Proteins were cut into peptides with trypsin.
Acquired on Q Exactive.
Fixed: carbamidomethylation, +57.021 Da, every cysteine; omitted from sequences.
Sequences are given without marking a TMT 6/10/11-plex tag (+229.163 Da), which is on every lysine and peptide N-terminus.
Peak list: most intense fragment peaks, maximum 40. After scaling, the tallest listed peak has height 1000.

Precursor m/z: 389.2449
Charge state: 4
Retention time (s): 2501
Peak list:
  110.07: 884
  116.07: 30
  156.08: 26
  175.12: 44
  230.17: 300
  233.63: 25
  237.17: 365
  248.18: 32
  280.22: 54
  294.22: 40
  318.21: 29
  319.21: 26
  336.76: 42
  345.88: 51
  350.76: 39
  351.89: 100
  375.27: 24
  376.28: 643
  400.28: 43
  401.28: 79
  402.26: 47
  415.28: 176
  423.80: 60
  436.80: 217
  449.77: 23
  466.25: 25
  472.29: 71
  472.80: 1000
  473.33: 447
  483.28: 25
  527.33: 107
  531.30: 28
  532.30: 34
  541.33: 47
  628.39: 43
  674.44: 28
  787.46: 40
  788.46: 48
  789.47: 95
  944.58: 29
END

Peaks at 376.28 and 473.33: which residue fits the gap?
A gap of 97.05 fits proline (P), residue mass 97.05.

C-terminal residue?
Lysine (K)

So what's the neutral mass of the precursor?
1552.950 Da = 4 × (m/z − 1.00728).

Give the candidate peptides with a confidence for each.
1. KLEDHPK: 0.99

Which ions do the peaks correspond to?
y1+ = 376.28 | y2+ = 473.33 | y2++ = 237.17 | b1++ = 294.22 | b2++ = 350.76 | b3++ = 415.28 | b4+ = 944.58 | b4++ = 472.80 | b5++ = 541.33 | Imm-H = 110.07 | tag ion = 230.17

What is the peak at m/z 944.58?
m/z 944.58 is b4+: the first 4 residues (KLED), charge 1+.

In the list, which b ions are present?
b1, b2, b3, b4 and b5.

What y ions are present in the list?
y1 and y2.